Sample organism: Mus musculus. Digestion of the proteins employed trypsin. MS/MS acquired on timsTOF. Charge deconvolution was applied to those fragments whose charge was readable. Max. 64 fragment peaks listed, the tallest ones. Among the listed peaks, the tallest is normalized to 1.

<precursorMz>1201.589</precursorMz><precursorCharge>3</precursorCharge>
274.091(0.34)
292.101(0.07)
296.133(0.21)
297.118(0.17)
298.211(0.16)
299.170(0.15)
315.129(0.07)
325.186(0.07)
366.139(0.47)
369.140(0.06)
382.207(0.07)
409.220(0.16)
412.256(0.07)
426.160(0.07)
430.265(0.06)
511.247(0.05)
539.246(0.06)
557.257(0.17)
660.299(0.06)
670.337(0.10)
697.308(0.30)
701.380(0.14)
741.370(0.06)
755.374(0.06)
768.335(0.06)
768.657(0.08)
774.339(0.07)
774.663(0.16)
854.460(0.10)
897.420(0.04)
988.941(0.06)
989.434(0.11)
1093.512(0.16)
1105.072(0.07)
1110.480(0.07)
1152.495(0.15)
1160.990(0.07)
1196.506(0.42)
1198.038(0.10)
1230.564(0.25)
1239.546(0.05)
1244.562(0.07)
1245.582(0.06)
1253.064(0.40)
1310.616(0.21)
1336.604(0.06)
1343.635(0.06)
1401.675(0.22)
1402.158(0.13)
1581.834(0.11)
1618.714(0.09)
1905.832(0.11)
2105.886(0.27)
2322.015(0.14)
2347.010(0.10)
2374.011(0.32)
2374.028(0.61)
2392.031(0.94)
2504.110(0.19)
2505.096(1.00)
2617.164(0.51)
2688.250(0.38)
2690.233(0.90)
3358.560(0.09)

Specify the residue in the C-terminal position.
That is leucine or isoleucine (L/I).

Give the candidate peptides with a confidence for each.
#1 SAHLC[+57.0215]QPEGIHIC[+57.0215]DGTEAENTAILALLEEQGLI | very high

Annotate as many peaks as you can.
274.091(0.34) n/a
292.101(0.07) n/a
296.133(0.21) b3
297.118(0.17) internal-AEN-H2O
298.211(0.16) internal-AIL
299.170(0.15) internal-QGL
315.129(0.07) internal-AEN
325.186(0.07) n/a
366.139(0.47) n/a
369.140(0.06) n/a
382.207(0.07) n/a
409.220(0.16) b4
412.256(0.07) y4-H2O
426.160(0.07) n/a
430.265(0.06) y4
511.247(0.05) n/a
539.246(0.06) n/a
557.257(0.17) n/a
660.299(0.06) n/a
670.337(0.10) y6-H2O
697.308(0.30) b6
701.380(0.14) n/a
741.370(0.06) n/a
755.374(0.06) n/a
768.335(0.06) n/a
768.657(0.08) n/a
774.339(0.07) n/a
774.663(0.16) n/a
854.460(0.10) n/a
897.420(0.04) n/a
988.941(0.06) b18(2+)
989.434(0.11) n/a
1093.512(0.16) b10
1105.072(0.07) n/a
1110.480(0.07) b20(2+)
1152.495(0.15) b21-NH3(2+)
1160.990(0.07) b21(2+)
1196.506(0.42) b22(2+)
1198.038(0.10) n/a
1230.564(0.25) b11
1239.546(0.05) n/a
1244.562(0.07) b23-NH3(2+)
1245.582(0.06) n/a
1253.064(0.40) b23(2+)
1310.616(0.21) n/a
1336.604(0.06) b25-NH3(2+)
1343.635(0.06) b12
1401.675(0.22) b26(2+)
1402.158(0.13) n/a
1581.834(0.11) n/a
1618.714(0.09) b14
1905.832(0.11) b17
2105.886(0.27) b19
2322.015(0.14) n/a
2347.010(0.10) n/a
2374.011(0.32) b22-H2O
2374.028(0.61) n/a
2392.031(0.94) b22
2504.110(0.19) n/a
2505.096(1.00) b23
2617.164(0.51) n/a
2688.250(0.38) n/a
2690.233(0.90) n/a
3358.560(0.09) b31

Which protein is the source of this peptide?
Phosphoenolpyruvate carboxykinase [GTP], mitochondrial (Pck2, Q8BH04), residues 51 to 83.

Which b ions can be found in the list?
b3, b4, b6, b10, b11, b12, b14, b17, b18, b19, b20, b21, b22, b23, b26 and b31.

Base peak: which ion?
The peak at m/z 2505.096 comes from b23, that is, the first 23 residues (SAHLCQPEGIHICDGTEAENTAI), charge 1+.